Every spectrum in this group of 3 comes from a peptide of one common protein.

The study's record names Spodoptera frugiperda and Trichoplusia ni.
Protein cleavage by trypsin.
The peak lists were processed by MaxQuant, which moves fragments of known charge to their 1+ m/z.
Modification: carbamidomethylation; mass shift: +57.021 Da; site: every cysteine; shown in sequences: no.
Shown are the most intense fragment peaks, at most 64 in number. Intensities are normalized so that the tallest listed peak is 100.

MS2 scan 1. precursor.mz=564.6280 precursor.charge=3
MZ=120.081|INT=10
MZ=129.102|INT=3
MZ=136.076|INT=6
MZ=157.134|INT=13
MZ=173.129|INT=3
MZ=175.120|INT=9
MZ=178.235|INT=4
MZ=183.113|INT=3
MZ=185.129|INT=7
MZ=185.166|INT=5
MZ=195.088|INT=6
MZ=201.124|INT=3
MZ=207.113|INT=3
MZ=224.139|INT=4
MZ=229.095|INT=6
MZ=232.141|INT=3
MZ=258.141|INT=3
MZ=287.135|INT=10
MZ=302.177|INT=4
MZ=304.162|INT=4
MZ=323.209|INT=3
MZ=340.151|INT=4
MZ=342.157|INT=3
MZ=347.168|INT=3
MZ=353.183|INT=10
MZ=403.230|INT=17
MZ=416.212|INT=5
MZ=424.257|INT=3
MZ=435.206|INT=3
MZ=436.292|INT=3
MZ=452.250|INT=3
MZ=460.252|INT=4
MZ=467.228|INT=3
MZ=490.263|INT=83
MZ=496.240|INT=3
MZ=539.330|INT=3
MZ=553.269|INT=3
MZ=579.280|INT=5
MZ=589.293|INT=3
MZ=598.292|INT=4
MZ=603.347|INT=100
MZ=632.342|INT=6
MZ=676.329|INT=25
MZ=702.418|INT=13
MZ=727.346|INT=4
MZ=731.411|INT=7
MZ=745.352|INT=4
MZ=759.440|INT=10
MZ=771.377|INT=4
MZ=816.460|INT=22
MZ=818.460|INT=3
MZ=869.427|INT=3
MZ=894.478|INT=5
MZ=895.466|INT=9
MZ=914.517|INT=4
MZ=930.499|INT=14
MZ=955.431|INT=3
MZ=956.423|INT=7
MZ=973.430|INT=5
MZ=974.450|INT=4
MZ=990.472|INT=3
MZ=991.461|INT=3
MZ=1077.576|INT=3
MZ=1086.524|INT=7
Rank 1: ALNNTTFNGGVISVER
How sure: near certain, 99%
Identified fragments:
ion	m/z
y1 +R	175.120
y2 +E	304.162
y3 +V	403.230
y4 +S	490.263
y5 +I	603.347
y5++	302.177
y6 +V	702.418
y7 +G	759.440
y8 +G	816.460
y9 +N	930.499
y10 +F	1077.576
b2 +AL	185.129
b10	990.472
y2-NH3	287.135
b6-NH3	598.292
b7-NH3	745.352
b10-NH3	973.430
a2	157.134
int. IS-CO	173.129
int. IS-H2O	183.113
int. IS	201.124
int. NN	229.095
imm F	120.081

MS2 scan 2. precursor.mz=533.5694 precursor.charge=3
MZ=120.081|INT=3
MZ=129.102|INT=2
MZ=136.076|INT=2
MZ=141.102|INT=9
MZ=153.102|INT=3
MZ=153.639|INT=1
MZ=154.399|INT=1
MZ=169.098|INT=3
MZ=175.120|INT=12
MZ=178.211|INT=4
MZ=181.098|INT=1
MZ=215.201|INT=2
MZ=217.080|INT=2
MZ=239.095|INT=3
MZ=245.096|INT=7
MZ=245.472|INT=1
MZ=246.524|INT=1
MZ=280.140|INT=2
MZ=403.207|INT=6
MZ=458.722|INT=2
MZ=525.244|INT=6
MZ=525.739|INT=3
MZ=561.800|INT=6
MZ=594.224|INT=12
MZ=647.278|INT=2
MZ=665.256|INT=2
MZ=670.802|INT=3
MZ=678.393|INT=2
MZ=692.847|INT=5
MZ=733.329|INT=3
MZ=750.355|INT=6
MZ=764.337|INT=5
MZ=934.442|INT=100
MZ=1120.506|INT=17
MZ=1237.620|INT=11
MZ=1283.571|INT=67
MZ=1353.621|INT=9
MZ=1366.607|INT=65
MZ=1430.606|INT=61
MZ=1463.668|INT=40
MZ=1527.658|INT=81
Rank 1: APM[Oxidation]YADERDLMDR
How sure: near certain, 99%
Identified fragments:
ion	m/z
y1 +R	175.120
y6++	403.207
y7 +E	934.442
y8++ +D	525.244
y9 +A	1120.506
y10 +Y	1283.571
y11 +M[Oxidation]	1430.606
y12 +P	1527.658
y12++	764.337
b2 +AP	169.098
b6	665.256
y7-H2O++	458.722
y11-CH4SO	1366.607
y12-CH4SO	1463.668
a2	141.102
int. PM[Oxidation]	245.096
int. PM[Oxidation]YAD	594.224
imm Y	136.076

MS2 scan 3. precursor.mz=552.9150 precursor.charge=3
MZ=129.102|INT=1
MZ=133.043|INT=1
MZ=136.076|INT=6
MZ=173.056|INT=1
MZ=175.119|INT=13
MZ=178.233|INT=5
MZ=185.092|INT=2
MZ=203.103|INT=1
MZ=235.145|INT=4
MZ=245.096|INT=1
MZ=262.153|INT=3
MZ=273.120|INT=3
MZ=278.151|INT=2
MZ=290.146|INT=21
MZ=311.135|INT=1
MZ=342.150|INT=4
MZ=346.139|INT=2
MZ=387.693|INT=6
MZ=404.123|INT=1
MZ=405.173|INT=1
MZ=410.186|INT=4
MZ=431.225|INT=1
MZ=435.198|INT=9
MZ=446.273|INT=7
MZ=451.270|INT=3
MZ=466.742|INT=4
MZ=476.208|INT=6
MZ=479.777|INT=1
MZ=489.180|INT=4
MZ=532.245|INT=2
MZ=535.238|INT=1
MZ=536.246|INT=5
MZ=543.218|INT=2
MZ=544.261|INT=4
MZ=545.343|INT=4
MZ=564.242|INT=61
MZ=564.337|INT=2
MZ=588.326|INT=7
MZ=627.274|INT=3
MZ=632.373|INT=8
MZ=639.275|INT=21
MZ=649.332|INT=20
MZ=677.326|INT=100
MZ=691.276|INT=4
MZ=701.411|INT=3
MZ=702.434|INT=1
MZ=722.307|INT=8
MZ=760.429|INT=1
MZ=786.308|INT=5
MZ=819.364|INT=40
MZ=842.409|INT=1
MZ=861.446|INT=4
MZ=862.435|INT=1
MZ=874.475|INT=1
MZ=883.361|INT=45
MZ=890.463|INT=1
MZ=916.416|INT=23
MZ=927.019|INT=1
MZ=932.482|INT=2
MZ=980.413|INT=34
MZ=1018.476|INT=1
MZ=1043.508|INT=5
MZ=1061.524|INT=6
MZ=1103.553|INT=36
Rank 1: RYDELPPM[Oxidation]YADDR
How sure: near certain, 99%
Identified fragments:
ion	m/z
y1 +R	175.119
y2 +D	290.146
y3 +D	405.173
y4 +A	476.208
y5 +Y	639.275
y6 +M[Oxidation]	786.308
y7 +P	883.361
y8 +P	980.413
b3 +RYD	435.198
b4 +E	564.242
b5 +L	677.326
b6++ +P	387.693
b8 +PM[Oxidation]	1018.476
y2-NH3	273.120
y5-H2O++	311.135
y6-CH4SO	722.307
y7-CH4SO	819.364
y8-CH4SO	916.416
a4	536.246
a5	649.332
int. PM[Oxidation]	245.096
int. PPM[Oxidation]	342.150
int. PPM[Oxidation]YAD	691.276
imm Y	136.076

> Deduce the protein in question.
RNA-binding protein 4.1-like isoform X1 (LOC113504925, A0A7E5WR67, Trichoplusia ni).

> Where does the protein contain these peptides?
ALNNTTFNGGVISVER (57-72), RYDELPPMYADDR (194-206), APMYADERDLMDR (208-220).

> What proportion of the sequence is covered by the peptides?
Coverage by residue: 42 of 294 (14%).